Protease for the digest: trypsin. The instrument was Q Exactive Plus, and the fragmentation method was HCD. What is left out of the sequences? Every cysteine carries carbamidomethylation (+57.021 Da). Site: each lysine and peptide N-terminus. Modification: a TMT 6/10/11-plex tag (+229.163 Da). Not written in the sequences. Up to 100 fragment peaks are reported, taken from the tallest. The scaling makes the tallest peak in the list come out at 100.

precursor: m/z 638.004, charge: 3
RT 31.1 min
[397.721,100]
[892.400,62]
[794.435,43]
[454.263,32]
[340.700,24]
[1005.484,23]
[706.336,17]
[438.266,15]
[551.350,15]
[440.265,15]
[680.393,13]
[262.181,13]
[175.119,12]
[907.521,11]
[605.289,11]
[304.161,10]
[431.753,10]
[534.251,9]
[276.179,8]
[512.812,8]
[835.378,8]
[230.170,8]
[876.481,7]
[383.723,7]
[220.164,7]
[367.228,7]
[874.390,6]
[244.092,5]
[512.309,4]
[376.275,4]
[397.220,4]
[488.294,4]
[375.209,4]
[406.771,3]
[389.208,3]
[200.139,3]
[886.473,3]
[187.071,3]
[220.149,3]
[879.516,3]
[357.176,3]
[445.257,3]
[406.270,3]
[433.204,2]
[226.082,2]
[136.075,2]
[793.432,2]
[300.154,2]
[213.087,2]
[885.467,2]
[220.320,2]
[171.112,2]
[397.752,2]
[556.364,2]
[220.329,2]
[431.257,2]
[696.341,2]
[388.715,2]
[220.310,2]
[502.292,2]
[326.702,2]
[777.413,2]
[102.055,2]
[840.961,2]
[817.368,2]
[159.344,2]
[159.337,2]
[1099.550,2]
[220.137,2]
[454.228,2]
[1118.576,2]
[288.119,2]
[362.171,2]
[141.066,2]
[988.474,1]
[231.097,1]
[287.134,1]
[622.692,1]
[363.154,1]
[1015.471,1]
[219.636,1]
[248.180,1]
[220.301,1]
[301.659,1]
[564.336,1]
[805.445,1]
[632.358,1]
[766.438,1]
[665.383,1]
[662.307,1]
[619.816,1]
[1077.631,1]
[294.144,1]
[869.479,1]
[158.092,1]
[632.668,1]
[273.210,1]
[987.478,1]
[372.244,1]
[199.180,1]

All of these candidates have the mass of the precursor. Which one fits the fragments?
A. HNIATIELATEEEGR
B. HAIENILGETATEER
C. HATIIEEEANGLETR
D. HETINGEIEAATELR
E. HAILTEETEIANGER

The answer is HAIENILGETATEER, option B. Matched b and y ion counts: 7 for A, 22 for B, 5 for C, 2 for D and 7 for E.

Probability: 0.99
Peak assignments:
mz,ion
102.06,imm E
158.09,y1-NH3
171.11,internal LG
175.12,y1
187.07,internal GE
213.09,internal ET-H2O
219.64,b2 2+
226.08,internal EN-H2O
230.17,cleaved tag
231.10,internal ET
244.09,internal EN
276.18,b3 2+
287.13,y2-NH3
288.12,internal GET
294.14,y5-H2O 2+
300.15,internal LGE
304.16,y2
340.70,b4 2+
357.18,internal IEN
367.23,b1
388.72,b5-H2O 2+
389.21,b5-NH3 2+
397.72,b5 2+
433.20,y3
438.27,b2
445.26,b6-H2O 2+
454.26,b6 2+
502.29,b7-NH3 2+
534.25,y4
551.35,b3
605.29,y5
680.39,b4
706.34,y6
766.44,a5
777.41,b5-NH3
794.44,b5
817.37,y7-H2O
835.38,y7
874.39,y8-H2O
892.40,y8
907.52,b6
987.48,y9-H2O
1005.48,y9
1077.63,b8
1118.58,y10
Further peaks fit a co-eluting peptide: AAALVRPDGYTGMK, 3+, precursor 636.70. Ions: b2 372.24, y1 376.28, b4 556.36, y3 564.34, y4 665.38, y6 885.47